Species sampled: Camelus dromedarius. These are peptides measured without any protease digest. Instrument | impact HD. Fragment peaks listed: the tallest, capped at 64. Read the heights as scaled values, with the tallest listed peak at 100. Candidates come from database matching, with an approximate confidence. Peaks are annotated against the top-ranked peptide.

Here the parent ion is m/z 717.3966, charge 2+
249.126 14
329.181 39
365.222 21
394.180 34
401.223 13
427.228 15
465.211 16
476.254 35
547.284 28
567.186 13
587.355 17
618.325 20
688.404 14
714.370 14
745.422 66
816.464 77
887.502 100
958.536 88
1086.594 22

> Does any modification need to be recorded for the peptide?
No modifications to list.

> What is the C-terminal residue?
A, alanine.

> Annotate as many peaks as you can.
y5 at 587.355 | y6 at 688.404 | y7 at 745.422 | y8 at 816.464 | y9 at 887.502 | y10 at 958.536 | y11 at 1086.594 | b2 at 249.126 | b4 at 476.254 | b5 at 547.284 | b6 at 618.325 | internal-TVQ at 329.181

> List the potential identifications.
FTVQAAAGTLREVA
Posterior probability: 0.99

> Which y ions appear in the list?
y5, y6, y7, y8, y9, y10 and y11.

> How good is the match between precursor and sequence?
Calculation gives m/z 717.3910, hence an error of +7.8 ppm.

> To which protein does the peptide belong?
Glutamate carboxypeptidase 2 (Cadr_000015381, A0A5N4DMA0), residues 547 to 560.